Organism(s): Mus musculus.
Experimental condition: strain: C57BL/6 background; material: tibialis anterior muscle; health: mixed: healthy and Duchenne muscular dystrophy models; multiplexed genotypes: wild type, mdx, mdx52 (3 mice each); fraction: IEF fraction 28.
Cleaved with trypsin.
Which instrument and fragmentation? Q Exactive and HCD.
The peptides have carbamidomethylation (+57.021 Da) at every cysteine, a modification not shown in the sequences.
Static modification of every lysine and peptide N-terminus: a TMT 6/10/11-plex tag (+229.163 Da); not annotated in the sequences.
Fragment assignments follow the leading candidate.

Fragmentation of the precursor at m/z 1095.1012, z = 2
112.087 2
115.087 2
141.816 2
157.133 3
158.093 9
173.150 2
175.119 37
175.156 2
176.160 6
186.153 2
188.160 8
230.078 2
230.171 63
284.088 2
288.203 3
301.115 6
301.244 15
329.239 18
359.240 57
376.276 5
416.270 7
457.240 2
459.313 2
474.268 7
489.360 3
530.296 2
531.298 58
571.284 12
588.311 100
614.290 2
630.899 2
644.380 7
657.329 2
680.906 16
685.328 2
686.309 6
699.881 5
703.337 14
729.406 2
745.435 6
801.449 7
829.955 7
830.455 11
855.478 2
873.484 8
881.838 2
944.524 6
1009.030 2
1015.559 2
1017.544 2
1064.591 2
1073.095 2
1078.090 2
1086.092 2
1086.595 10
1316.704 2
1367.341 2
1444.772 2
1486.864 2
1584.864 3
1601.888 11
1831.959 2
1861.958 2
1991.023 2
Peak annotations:
| m/z | ion |
|---|---|
| 112.09 | immonium R-NH3 |
| 158.09 | y1-NH3 |
| 175.12 | y1 |
| 230.08 | int(N(+0.98)N) |
| 230.17 | tag ion |
| 288.20 | y2 |
| 301.12 | int(NDA) |
| 301.24 | a1 |
| 329.24 | b1 |
| 359.24 | y3 |
| 416.27 | b2 |
| 457.24 | y4-NH3 |
| 474.27 | y4 |
| 531.30 | b3 |
| 571.28 | y5-NH3 |
| 588.31 | y5 |
| 644.38 | b4 |
| 685.33 | y6-H2O |
| 686.31 | y6-NH3 |
| 703.34 | y6 |
| 745.44 | b5 |
| 801.45 | b11++ |
| 829.96 | y13++ |
| 830.46 | y13++ iso1 |
| 855.48 | b6-H2O |
| 873.48 | b6 |
| 944.52 | b7 |
| 1015.56 | b8 |
| 1086.09 | parent-H2O++ |
| 1086.60 | parent-NH3++ |
| 1316.70 | y10 |
| 1444.77 | y11 |
| 1486.86 | b10 |
| 1584.86 | b11-NH3 |
| 1601.89 | b11 |
Possible peptides:
  VSDLTQAANKN(+0.98)NDALR (0.99)
Theoretical neutral mass: 2188.1854 Da | Precursor error: +1.1 ppm | Share of listed intensity explained: 85% | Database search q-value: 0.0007 | Protein's organism: Mus musculus | Neutral mass: 2188.188 Da